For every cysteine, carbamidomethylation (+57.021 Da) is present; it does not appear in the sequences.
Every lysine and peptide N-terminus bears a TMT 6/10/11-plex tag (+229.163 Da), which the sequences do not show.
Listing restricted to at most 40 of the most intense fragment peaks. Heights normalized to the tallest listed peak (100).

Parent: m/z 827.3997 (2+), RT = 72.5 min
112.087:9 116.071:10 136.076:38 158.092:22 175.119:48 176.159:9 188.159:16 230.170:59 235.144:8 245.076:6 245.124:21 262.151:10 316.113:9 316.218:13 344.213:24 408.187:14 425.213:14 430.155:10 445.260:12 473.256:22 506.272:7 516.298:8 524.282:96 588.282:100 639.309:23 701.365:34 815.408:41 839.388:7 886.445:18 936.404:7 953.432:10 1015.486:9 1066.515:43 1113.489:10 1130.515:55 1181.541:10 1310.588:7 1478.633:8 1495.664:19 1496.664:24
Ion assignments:
588.282 b3
524.282 y4
230.170 whole tag
1130.515 b8
175.119 y1
1066.515 y9
815.408 b5
136.076 Imm-Y
701.365 b4
344.213 b1
639.309 y5
473.256 b2
158.092 y1-NH3
245.124 y2-NH3
886.445 b6
425.213 y3
408.187 y3-NH3
316.218 a1
445.260 a2
953.432 y8
1113.489 b8-NH3
430.155 internal NAED
1181.541 y10
262.151 y2
1015.486 b7
112.087 Imm-R-NH3
316.113 internal AED
506.272 y4-H2O
1310.588 y11
839.388 y7
936.404 y8-NH3
245.076 internal ED
Possible identities:
- NEDLNAEDVYSR (0.99)
Modified residues: only the fixed ones | Monoisotopic mass: 1652.7845 Da | Protein match: Lanosterol 14-alpha demethylase (CYP51A1, Q16850) | Taxon: Homo sapiens | Precursor neutral mass: 1652.785 Da | Stretches of unproven order: none

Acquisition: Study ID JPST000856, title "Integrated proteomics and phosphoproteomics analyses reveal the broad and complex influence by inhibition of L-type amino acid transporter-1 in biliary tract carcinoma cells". Sample: Homo sapiens. Sample conditions: strain: KKU-213; material: biliary tract cancer cells; extract: whole proteome. For digestion, trypsin was used. The instrument in this experiment was Q Exactive.